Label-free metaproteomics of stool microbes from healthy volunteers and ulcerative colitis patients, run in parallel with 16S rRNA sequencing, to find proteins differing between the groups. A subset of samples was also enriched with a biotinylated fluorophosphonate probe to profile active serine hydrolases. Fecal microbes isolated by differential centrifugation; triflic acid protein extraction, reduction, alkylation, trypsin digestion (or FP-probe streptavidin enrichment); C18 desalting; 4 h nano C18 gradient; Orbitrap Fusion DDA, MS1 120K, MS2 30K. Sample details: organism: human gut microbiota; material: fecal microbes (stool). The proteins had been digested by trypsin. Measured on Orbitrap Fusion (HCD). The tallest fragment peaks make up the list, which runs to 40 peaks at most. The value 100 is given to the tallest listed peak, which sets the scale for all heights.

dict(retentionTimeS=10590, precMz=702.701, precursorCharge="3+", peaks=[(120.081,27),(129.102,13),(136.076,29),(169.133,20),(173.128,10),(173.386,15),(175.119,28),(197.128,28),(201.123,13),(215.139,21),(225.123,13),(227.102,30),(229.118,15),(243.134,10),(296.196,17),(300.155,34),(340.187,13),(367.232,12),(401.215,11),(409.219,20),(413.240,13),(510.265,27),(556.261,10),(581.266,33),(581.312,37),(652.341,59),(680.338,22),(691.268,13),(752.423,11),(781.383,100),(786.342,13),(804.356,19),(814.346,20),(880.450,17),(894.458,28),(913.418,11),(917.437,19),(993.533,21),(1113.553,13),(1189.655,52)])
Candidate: TADQAGM[+15.9949]IIPVVITVYQDR [0.99]
Mods: oxidation on M7 | Monoisotopic mass: 2105.0827 Da | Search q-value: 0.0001 | Measured neutral mass: 2105.081 Da | Order not shown by the fragments: T1-M7, P10-V11, Y16-D18
Fragment assignments: imm. Y 136.076, internal PV-CO 169.133, internal TV-CO 173.128, y1 175.119, internal PV 197.128, internal TV 201.123, internal IT 215.139, internal PVV 296.196, y4 581.266, y5 680.338, b7 691.268, y6 781.383, b8-H2O 786.342, b8 804.356, y7 894.458, b9 917.437, y8 993.533, b11 1113.553, y10 1189.655